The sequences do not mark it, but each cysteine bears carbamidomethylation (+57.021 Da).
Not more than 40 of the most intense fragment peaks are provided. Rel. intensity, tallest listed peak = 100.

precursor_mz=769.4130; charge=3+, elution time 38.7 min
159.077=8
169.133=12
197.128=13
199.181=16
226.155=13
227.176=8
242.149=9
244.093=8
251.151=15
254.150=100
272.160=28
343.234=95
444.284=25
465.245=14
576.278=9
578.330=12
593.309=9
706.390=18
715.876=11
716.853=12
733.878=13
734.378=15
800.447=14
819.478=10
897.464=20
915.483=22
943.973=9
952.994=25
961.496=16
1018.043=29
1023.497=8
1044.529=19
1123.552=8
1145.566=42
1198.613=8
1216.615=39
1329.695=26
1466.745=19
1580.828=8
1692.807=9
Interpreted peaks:
b2	159.077
int(PV-28)	169.133
int(PV)	197.128
int(LL-28)	199.181
int(LL)	227.176
int(LQ)	242.149
int(QD)	244.093
int(LH)	251.151
b3-18	254.150
b3	272.160
y3	343.234
y4	444.284
int(DVLH)	465.245
y13(2+)	733.878
y13(2+) M+1	734.378
y7	800.447
y16(2+)	897.464
y8	915.483
y17-17(2+)	952.994
y17(2+)	961.496
y18(2+)	1018.043
y9	1044.529
y10	1145.566
y11-18	1198.613
y11	1216.615
y12	1329.695
y13	1466.745
Sequence: GTLLQDVLHLATEDENLTPVK
Match probability: 99%
Also possible: n/a
Mods: none; Calculated mass: 2305.2165 Da; Matched intensity: 83%; Cleavages seen: 13 of 20; Stretches of unproven order: G1-T2, D6-L8, E15-L17, P19-K21

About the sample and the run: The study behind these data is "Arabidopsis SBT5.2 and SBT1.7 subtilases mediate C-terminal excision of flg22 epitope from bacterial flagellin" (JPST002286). Protease: trypsin. Spectra were recorded on Q Exactive using HCD fragmentation.